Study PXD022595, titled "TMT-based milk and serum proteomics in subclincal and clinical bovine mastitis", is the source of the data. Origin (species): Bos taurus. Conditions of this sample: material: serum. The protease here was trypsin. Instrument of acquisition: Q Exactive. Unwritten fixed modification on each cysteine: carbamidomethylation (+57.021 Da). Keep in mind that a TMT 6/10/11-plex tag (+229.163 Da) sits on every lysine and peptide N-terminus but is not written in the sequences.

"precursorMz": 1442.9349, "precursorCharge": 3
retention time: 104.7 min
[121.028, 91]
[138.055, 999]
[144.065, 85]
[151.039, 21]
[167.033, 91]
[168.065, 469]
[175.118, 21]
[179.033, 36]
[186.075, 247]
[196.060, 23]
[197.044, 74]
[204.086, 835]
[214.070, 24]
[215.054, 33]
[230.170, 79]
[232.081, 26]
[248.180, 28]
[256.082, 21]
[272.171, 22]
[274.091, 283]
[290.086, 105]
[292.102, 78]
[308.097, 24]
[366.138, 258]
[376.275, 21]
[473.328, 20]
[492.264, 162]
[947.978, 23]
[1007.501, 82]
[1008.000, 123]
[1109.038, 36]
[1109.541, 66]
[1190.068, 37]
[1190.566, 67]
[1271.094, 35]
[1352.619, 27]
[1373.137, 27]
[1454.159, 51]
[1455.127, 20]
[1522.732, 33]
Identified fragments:
138.06  HexNAc fragment
144.07  HexNAc fragment
168.07  HexNAc-2H2O
175.12  y1
186.08  HexNAc-H2O
204.09  HexNAc
230.17  cleaved tag
272.17  y2
366.14  HexHexNAc
492.26  b2
1007.50  Y1^2+
1008.00  Y1^2+ M+1
1109.04  Y2^2+
1109.54  Y2^2+ M+1
1190.07  Y3^2+
1190.57  Y3^2+ M+1
1271.09  Y4^2+
1522.73  b12-NH3
Ranked matches: {"FDPVTGEVNSTYPR, glycosylated (about 2515 Da of glycan, composition uncertain), taking the precursor as the M+1 isotope peak": "90%"}
Precursor neutral mass: 4325.783 Da